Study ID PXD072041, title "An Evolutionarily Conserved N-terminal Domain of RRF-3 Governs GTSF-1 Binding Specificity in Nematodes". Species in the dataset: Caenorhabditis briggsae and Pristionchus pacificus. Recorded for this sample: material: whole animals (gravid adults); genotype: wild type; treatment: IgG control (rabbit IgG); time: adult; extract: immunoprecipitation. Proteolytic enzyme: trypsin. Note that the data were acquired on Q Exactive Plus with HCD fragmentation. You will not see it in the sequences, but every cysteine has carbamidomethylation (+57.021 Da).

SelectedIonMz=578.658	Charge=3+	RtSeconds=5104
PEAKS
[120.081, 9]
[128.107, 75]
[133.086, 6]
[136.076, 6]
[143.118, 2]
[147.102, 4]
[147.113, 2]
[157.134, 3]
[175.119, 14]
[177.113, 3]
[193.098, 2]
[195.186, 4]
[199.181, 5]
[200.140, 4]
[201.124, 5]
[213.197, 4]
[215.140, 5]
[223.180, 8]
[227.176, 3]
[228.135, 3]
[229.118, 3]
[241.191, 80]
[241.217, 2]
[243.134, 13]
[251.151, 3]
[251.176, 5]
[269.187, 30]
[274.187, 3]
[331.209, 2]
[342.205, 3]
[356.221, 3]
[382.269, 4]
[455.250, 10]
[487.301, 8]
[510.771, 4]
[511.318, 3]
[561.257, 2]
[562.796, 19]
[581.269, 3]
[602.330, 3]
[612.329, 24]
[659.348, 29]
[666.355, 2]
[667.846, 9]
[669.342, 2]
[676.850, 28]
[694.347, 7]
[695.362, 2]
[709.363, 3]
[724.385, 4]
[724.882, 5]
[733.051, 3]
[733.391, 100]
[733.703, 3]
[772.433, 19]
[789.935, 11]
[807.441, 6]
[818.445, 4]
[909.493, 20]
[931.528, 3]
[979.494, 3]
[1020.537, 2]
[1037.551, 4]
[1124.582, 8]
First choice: [Acetyl]-LILEVSQHLGDNVVR (likely)
Observed mass: 1732.952 Da
Fragment assignments:
* 175.119 = y1
* 274.187 = y2
* 487.301 = y4
* 602.330 = y5
* 659.348 = y6
* 772.433 = y7
* 909.493 = y8
* 455.250 = y8(2+)
* 1037.551 = y9
* 1124.582 = y10
* 562.796 = y10(2+)
* 612.329 = y11(2+)
* 676.850 = y12(2+)
* 733.391 = y13(2+)
* 789.935 = y14(2+)
* 269.187 = b2
* 382.269 = b3
* 511.318 = b4
* 667.846 = y12-H2O(2+)
* 724.385 = y13-H2O(2+)
* 724.882 = y13-NH3(2+)
* 251.176 = b2-H2O
* 128.107 = a1
* 241.191 = a2
* 199.181 = int. IL-CO
* 201.124 = int. EV-CO
* 215.140 = int. LE-CO
* 227.176 = int. IL
* 229.118 = int. EV
* 243.134 = int. LE
* 251.151 = int. HL
* 342.205 = int. LEV
* 356.221 = int. ILE